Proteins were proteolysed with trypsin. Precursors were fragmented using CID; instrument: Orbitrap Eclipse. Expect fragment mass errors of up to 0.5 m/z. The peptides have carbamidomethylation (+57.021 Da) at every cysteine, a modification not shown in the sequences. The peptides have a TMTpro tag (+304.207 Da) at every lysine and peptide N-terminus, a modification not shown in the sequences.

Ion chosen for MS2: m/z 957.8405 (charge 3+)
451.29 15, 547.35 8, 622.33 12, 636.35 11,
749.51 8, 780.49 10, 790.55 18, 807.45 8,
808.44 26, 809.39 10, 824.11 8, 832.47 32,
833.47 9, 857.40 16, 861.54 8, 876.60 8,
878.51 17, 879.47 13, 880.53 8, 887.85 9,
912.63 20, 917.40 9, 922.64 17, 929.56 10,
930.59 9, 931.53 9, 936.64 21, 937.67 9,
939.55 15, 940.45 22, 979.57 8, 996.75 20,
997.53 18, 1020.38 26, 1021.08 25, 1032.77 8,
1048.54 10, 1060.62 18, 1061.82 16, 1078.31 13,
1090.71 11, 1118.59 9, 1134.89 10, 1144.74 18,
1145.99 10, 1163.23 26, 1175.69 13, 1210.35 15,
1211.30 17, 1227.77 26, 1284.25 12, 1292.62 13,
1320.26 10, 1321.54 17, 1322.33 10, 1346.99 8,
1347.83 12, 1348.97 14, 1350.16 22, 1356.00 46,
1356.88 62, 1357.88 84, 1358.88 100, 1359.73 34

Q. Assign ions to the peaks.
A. {"y1": 451.29, "y3": 636.35, "y4": 749.51, "y5": 878.51, "y6": 979.57, "y13(2+)": 912.63, "y16(2+)": 1078.31, "y17(2+)": 1134.89, "y18(2+)": 1163.23, "y19(2+)": 1227.77, "b2": 547.35, "b5": 832.47, "b7": 1048.54, "b17(2+)": 1118.59, "b18(2+)": 1175.69, "b19(2+)": 1211.30, "y5-17": 861.54, "y7-18": 1090.71, "y11(2+) or b11(2+)": 790.55, "y9 or b9": 1292.62, "b5 13C": 833.47}

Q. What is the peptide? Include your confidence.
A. IEGLDSEMIMRPSETEINAK
Match probability: 0.99
Close rivals: none found

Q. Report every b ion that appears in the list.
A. b2, b5, b7, b17, b18 and b19.

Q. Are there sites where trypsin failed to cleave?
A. There are none.

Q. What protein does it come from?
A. Intermembrane lipid transfer protein VPS13A (VPS13A, Q96RL7), residues 1077 to 1096.